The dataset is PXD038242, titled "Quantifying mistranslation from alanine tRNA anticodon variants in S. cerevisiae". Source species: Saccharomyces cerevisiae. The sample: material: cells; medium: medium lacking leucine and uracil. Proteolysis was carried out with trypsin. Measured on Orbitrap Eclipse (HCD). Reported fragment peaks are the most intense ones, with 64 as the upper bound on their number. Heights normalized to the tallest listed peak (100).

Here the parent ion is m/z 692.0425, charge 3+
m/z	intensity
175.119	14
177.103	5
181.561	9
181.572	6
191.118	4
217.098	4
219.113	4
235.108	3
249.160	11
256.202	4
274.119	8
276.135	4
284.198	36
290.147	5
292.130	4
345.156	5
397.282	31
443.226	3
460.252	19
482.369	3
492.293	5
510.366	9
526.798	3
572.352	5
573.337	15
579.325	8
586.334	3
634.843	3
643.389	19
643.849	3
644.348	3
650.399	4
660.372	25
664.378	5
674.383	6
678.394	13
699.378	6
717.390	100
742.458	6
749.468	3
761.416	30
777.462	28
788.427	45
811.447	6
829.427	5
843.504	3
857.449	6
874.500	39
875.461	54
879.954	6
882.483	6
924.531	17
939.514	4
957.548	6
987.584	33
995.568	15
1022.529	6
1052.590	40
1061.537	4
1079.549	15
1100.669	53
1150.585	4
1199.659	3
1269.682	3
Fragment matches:
- 175.119: y1+
- 191.118: int FA-CO
- 217.098: int FS-H2O
- 219.113: int FA
- 235.108: int FS
- 256.202: int LK(+42.01)-CO
- 274.119: int GFS-H2O
- 276.135: int FAG
- 284.198: int LK(+42.01)
- 290.147: y2+
- 292.130: int GFS
- 443.226: y3-NH3+
- 460.252: y3+
- 492.293: b5+
- 526.798: b11++
- 573.337: y4+
- 579.325: b6+
- 634.843: b13-H2O++
- 643.849: b13++
- 644.348: b13++ M+1
- 650.399: a7+
- 660.372: y5+
- 678.394: b7+
- 699.378: y6-H2O+
- 717.390: y6+
- 749.468: a8+
- 777.462: b8+
- 788.427: y7+
- 857.449: y8-H2O+
- 875.461: y8+
- 924.531: b9+
- 995.568: b10+
- 1022.529: y9+
- 1052.590: b11+
- 1061.537: y10-H2O+
- 1079.549: y10+
- 1150.585: y11+
- 1199.659: b12+
Likeliest peptide: IGAIHSVVFAGFSAGSLK(+42.01)DR (0.99)
Modifications: acetylation on K18; Theoretical neutral mass: 2073.1007 Da; Intensity explained: 63%; Protein's organism: Saccharomyces cerevisiae; Measured neutral mass: 2073.106 Da